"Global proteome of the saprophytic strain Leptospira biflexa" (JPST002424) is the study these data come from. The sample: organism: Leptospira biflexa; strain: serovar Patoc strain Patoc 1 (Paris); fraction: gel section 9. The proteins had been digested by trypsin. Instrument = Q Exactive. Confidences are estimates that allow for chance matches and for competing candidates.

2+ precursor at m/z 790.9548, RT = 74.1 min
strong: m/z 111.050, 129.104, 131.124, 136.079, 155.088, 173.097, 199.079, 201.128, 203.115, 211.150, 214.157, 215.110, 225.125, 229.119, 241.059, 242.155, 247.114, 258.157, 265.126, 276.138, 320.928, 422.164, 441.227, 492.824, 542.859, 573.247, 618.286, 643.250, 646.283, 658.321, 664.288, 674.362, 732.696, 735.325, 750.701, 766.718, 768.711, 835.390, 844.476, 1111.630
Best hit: IQIDPGIGIQGSQVR
How sure: probable
Calculated monoisotopic mass: 1579.8682 Da | Precursor mass error: +17.0 ppm | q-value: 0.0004 | Observed mass: 1579.895 Da | Residues whose order the peaks leave open: I1-Q2, I3-D4, P5-I7, G8-I9, Q10-R15
Fragment ions: a_2 214.157 | b_2-17 225.125 | b_2 242.155 | y_6 674.362 | y_8 844.476 | y_11 1111.630